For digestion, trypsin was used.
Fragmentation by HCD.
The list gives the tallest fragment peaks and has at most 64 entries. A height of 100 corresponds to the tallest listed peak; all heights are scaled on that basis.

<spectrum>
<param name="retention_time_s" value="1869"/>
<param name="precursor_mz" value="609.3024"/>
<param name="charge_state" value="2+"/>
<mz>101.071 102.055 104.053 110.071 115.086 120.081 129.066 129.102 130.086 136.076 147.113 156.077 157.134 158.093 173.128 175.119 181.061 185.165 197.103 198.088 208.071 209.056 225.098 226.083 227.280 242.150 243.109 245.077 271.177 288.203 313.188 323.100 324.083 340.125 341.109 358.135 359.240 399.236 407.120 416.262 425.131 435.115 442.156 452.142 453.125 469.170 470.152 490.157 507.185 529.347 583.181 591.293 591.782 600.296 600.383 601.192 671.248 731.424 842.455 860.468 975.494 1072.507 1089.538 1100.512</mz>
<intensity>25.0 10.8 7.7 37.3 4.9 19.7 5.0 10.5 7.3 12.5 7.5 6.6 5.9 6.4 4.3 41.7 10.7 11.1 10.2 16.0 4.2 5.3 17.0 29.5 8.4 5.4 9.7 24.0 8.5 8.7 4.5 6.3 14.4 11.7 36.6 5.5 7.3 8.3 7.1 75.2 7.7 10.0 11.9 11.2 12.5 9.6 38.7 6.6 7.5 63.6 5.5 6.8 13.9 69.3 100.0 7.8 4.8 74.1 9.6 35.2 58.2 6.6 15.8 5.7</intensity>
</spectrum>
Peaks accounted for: 175.119 [y1], 288.203 [y2], 359.240 [y3], 416.262 [y4], 529.347 [y5], 600.383 [y6], 731.424 [y7], 860.468 [y8], 975.494 [y9], 1089.538 [y10], 243.109 [b2], 358.135 [b3], 158.093 [y1-NH3], 271.177 [y2-NH3], 399.236 [y4-NH3], 842.455 [y8-H2O], 1072.507 [y10-NH3], 225.098 [b2-H2O], 226.083 [b2-NH3], 340.125 [b3-H2O], 341.109 [b3-NH3], 469.170 [b4-H2O], 470.152 [b4-NH3], 601.192 [b5-NH3], 671.248 [b6-H2O], 101.071 [a1], 600.296 [parent-H2O^2], 129.066 [internal GA], 242.150 [internal ALG], 245.077 [internal DE], 313.188 [internal ALGA], 490.157 [internal NDEM], 102.055 [immonium E], 104.053 [immonium M]
Proposed sequence: QNDEMALGALR
Certainty: 0.99
Modified residues: none; Molecular formula: C49H84N16O18S; Theoretical neutral mass: 1216.5870 Da; Precursor error: +2.6 ppm; Intensity explained: 74%; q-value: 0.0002; Measured neutral mass: 1216.590 Da; Peptide ends: one end was not made by the enzyme; Residues whose order the peaks leave open: none